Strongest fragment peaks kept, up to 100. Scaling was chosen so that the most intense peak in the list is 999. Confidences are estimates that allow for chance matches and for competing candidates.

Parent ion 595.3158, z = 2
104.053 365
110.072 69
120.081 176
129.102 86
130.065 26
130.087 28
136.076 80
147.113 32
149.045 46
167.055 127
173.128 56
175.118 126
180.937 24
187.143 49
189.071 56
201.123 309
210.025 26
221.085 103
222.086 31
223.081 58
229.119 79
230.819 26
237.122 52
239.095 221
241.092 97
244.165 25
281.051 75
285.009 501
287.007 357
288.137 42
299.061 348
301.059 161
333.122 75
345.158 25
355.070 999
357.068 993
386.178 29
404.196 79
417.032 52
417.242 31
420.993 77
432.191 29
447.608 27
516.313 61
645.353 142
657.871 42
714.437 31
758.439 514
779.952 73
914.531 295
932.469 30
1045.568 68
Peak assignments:
175.118,y1 +R
417.242,y3 +LE
516.313,y4 +V
645.353,y5 +E
758.439,y6 +L
914.531,y8 +GV
1045.568,y9 +M
333.122,b4
432.191,b5 +V
404.196,a5
288.137,int MGV
345.158,int GMGV
104.053,imm M
Best candidate: SGMGVLEVLER (very high)
Error: -0.2 ppm | Explained intensity: 25% | Neutral mass: 1188.617 Da | Stretches of unproven order: S1-G2, L9-E10

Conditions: The peptides result from digestion with trypsin. What were the spectra measured on? Orbitrap Fusion. Fragments with a clear isotope pattern were recalculated as singly charged ions.